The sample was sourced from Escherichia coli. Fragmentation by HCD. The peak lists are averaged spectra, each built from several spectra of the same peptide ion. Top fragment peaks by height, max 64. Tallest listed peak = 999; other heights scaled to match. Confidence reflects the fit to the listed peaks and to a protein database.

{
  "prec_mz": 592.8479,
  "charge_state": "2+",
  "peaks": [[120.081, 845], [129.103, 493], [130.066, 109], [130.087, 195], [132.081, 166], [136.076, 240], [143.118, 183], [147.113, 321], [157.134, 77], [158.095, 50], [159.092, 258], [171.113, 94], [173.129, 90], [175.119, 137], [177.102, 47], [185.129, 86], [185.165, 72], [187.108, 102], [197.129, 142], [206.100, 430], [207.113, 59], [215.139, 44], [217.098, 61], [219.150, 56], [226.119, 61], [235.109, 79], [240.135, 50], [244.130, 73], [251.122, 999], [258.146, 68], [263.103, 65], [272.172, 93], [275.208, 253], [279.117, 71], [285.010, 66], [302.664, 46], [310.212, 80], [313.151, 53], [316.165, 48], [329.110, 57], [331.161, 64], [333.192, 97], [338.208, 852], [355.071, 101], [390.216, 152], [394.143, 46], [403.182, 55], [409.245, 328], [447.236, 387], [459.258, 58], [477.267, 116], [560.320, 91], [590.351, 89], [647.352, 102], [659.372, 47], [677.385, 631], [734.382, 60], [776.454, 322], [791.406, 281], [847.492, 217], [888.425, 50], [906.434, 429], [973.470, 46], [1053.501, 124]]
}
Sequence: E[Glu->pyro-Glu]ILAVSLSDKK
Assignment confidence: 0.99
Molecular formula: C53H93N13O17
Explained intensity: 40%
What each peak is: 338.208 (b_3), 677.385 (y_6), 129.103 (y_1-18), 409.245 (b_4), 776.454 (y_7), 147.113 (y_1), 275.208 (y_2), 847.492 (y_8), 130.087 (y_1-17), 197.129 (a_2), 477.267 (y_4), 590.351 (y_5), 310.212 (a_3), 258.146 (AVS internal), 331.161 (SDK internal), 207.113 (b_2-18), 459.258 (y_4-18), 403.182 (SLSD internal), 313.151 (SDK-18 internal), 240.135 (AVS-18 internal), 659.372 (y_6-18)